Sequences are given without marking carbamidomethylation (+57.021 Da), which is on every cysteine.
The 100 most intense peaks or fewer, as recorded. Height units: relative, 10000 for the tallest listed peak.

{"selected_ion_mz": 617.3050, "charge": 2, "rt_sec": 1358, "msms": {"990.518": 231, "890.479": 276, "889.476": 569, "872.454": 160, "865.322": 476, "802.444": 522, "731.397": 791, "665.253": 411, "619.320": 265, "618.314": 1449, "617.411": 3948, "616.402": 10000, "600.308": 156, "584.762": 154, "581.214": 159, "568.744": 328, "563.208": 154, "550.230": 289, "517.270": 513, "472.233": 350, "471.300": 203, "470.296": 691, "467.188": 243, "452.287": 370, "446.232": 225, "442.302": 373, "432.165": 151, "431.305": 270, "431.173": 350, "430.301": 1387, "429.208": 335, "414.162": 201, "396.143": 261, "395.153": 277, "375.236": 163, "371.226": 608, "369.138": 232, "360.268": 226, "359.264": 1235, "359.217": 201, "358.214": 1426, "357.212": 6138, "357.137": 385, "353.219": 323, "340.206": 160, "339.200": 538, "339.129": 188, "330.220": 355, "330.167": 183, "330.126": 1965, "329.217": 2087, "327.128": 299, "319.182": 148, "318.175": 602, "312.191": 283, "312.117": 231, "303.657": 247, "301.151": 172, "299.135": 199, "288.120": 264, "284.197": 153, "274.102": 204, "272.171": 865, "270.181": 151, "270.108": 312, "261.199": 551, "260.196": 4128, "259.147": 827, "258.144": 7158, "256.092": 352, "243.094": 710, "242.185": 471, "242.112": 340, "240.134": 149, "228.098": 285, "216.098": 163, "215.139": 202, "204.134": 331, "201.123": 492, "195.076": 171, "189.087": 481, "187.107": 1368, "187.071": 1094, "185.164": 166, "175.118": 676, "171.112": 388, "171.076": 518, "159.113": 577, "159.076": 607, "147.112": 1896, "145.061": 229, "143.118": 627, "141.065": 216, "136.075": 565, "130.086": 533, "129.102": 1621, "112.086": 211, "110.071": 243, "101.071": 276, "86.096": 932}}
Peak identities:
86.096 immonium L/I
101.071 immonium Q
129.102 y1-18
130.086 y1-17
147.112 y1
159.076 a2
187.071 b2
187.107 y2-17
204.134 y2
216.098 a3
256.092 internal N[Deamidated]GT-18
274.102 internal N[Deamidated]GT
301.151 y3-17
318.175 y3
319.182 y3 M+1
327.128 b4-18
357.212 internal ALTA
358.214 internal ALTA M+1
359.217 internal ALTA M+2
414.162 b5-18
429.208 y4-17
432.165 b5
446.232 y4
517.270 y5
600.308 y6-18
731.397 y7
802.444 y8
872.454 y9-17
889.476 y9
890.479 y9 M+1
990.518 y10
Putative peptide: AN[Deamidated]GTSALTAQNGK
Probability: 0.99
Formula: C49H84N16O21
Theoretical neutral mass: 1232.5997 Da
Precursor mass error: -3.4 ppm
Matched intensity: 29%
Bond coverage: 10 of 12
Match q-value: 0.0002
Protein match: Nucleolar and coiled-body phosphoprotein 1 (NOLC1, Q14978)
Protein positions: 546-558
Measured neutral mass: 1232.595 Da

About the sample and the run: The study's record names Caenorhabditis elegans and Homo sapiens. The proteins underwent trypsin digestion. Acquisition: HCD on Q Exactive HF.